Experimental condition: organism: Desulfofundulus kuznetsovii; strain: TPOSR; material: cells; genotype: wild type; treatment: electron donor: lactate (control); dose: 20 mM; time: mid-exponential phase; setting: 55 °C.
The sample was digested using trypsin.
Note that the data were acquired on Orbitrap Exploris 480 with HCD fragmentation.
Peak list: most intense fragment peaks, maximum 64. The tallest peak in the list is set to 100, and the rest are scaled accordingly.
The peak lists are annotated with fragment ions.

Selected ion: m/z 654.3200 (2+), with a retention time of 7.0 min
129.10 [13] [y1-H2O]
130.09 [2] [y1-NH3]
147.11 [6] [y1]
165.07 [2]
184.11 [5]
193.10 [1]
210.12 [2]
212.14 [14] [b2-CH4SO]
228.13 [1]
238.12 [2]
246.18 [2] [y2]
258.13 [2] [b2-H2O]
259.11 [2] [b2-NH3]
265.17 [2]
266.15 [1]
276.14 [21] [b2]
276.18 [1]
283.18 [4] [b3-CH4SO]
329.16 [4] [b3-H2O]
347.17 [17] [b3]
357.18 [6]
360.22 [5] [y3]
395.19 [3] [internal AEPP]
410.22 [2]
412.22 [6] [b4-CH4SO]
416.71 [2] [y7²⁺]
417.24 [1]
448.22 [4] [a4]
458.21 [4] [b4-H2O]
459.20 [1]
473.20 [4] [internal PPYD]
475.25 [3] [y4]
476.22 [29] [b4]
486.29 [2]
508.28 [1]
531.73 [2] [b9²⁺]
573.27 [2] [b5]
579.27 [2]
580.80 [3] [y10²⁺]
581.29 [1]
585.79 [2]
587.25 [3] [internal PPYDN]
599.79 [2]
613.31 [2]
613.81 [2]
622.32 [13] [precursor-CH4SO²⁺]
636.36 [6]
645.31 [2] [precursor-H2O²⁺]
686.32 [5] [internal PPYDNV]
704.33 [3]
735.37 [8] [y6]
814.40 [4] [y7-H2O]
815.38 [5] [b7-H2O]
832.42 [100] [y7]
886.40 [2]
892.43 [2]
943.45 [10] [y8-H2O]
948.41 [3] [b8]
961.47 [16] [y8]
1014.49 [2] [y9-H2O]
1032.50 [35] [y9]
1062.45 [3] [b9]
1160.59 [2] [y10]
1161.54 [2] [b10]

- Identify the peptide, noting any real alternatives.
  M(ox)KAEPPYDNVK (confidence 99%)